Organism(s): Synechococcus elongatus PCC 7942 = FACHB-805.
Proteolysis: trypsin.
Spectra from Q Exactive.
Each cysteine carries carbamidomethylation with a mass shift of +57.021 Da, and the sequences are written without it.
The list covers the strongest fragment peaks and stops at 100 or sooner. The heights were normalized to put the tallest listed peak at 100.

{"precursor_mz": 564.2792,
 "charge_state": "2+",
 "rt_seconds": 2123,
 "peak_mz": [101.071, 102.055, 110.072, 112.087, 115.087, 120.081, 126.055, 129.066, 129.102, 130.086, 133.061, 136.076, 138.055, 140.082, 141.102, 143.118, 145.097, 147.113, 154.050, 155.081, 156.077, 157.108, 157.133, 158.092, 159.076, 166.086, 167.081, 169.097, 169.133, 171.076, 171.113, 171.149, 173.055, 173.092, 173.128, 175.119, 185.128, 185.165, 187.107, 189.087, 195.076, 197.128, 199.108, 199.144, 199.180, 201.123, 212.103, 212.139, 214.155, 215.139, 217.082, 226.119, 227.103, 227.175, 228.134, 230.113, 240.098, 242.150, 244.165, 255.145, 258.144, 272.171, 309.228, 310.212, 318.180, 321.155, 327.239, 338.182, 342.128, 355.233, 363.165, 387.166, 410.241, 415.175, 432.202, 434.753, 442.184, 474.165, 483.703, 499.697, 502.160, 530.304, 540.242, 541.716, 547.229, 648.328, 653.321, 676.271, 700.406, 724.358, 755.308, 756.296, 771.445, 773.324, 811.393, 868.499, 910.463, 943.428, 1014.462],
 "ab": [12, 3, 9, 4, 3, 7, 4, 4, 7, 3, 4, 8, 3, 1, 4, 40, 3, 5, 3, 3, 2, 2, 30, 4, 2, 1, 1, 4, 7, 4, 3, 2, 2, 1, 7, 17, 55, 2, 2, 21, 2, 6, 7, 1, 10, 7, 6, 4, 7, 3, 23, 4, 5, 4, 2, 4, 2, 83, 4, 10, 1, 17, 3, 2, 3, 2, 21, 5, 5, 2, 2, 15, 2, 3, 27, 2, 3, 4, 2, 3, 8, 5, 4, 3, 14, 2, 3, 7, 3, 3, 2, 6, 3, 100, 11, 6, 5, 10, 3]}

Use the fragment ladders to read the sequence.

The precursor ion at m/z 564.2792 carries charge 2+, so its neutral mass is 1126.544 Da.

The y-ion series, read from the C-terminus, with a start of 19.018 (water plus a proton):
y1 175.119: +156.101 = R
y2 272.171: +97.052 = P
y3 432.202: +160.031 = C(+57.02)
y4 547.229: +115.027 = D
y5 676.271: +129.042 = E
y6 773.324: +97.053 = P
y8 943.428: +170.104 = maybe A + V, or G + L/I; order not shown
y9 1014.462: +71.034 = A
From: last y ion; to: whole peptide (MH+); difference: 113.09 = L/I

Beginning at a proton (1.007), read the b ions from the N-terminus:
b2 185.128: +184.121 = maybe A + L/I; order not shown
b3 242.150: +57.022 = G
b4 355.233: +113.083 = L/I

Sequence matched: LAGIPEDCPR (theoretical mass 1126.544 Da). The steps do not tell L from I, so the letters chosen there are not shown by the ladders.

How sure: 0.99
Ions assigned: 101.071: internal AG-CO, 102.055: immonium E, 112.087: immonium R-NH3, 129.066: internal AG, 143.118: internal GI-CO, 157.108: y1-H2O, 157.133: a2, 158.092: y1-NH3, 171.113: internal GI, 175.119: y1, 185.128: b2, 199.108: internal PE-CO, 214.155: a3, 227.103: internal PE, 242.150: b3, 255.145: y2-NH3, 272.171: y2, 327.239: a4, 342.128: internal PED, 355.233: b4, 387.166: y6 2+, 415.175: y3-NH3, 432.202: y3, 502.160: internal PEDC, 547.229: y4, 676.271: y5, 755.308: y6-H2O, 756.296: y6-NH3, 773.324: y6, 943.428: y8, 1014.462: y9